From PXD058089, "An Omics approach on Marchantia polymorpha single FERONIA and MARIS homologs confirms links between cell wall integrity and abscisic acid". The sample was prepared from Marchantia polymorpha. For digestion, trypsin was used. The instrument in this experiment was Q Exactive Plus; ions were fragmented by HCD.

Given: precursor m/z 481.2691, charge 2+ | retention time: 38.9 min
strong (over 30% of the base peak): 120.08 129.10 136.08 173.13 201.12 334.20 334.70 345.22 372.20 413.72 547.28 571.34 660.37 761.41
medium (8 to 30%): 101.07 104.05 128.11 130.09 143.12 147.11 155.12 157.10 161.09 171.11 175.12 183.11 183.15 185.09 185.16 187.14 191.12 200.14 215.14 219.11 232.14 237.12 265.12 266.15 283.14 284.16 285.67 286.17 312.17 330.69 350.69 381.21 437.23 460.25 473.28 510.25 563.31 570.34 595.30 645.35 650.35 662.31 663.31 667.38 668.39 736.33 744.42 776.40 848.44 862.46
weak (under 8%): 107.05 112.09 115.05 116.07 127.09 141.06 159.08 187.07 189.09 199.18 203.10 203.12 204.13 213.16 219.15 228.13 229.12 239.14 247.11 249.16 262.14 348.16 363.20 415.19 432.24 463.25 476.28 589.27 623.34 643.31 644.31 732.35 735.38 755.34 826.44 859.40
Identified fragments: imm R-NH3 112.09 | a2 173.13 | y1 175.12 | b2-H2O 183.11 | b2 201.12 | b3-H2O 284.16 | y6++ 330.69 | y7-H2O++ 372.20 | y7++ 381.21 | y4 476.28 | y5 563.31 | y6 660.37 | y7 761.41 | y8 848.44
Best match: LSTPSSLTR
Chance of being right: 99%
Other contenders: none in contention
Precursor error: -0.4 ppm
Matched intensity: 28%
Bonds covered: 6 of 8
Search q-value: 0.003
Observed mass: 960.524 Da